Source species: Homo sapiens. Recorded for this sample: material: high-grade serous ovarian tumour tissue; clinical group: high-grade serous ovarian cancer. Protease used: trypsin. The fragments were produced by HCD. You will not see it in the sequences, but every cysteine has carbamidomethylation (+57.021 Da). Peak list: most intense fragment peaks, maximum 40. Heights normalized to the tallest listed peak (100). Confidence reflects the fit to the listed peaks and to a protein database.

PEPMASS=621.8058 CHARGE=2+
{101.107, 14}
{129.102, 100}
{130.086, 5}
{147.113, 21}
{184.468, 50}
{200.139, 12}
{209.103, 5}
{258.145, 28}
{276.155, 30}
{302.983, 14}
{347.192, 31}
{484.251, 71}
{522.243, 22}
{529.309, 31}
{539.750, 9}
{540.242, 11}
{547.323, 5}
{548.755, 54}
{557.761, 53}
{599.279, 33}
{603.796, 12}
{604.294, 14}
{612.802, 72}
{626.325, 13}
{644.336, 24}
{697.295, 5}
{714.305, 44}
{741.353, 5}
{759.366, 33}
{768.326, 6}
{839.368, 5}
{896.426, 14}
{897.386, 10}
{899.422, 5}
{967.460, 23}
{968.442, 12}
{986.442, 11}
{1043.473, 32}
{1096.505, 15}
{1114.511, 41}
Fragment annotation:
- 147.113: y1
- 276.155: y2
- 347.192: y3
- 484.251: y4
- 599.279: y5
- 714.305: y6
- 899.422: y8
- 1043.473: y10
- 522.243: y10²⁺
- 1114.511: y11
- 557.761: y11²⁺
- 200.139: b2
- 529.309: b6
- 644.336: b7
- 759.366: b8
- 896.426: b9
- 967.460: b10
- 1096.505: b11
- 548.755: b11²⁺
- 129.102: y1-H2O
- 130.086: y1-NH3
- 258.145: y2-H2O
- 968.442: y9-H2O
- 626.325: b7-H2O
- 741.353: b8-H2O
- 539.750: b11-H2O²⁺
- 540.242: b11-NH3²⁺
- 101.107: a1
- 612.802: prec-H2O²⁺
- 209.103: internal HA
Best match: KAGSGKN[+0.9840]DHAEK - 0.99
Mods: deamidation on N7; Chemical formula: C50H83N17O20; Calculated monoisotopic mass: 1241.6000 Da; Precursor error: -2.4 ppm; Protein match: Ran-specific GTPase-activating protein (RANBP1, P43487)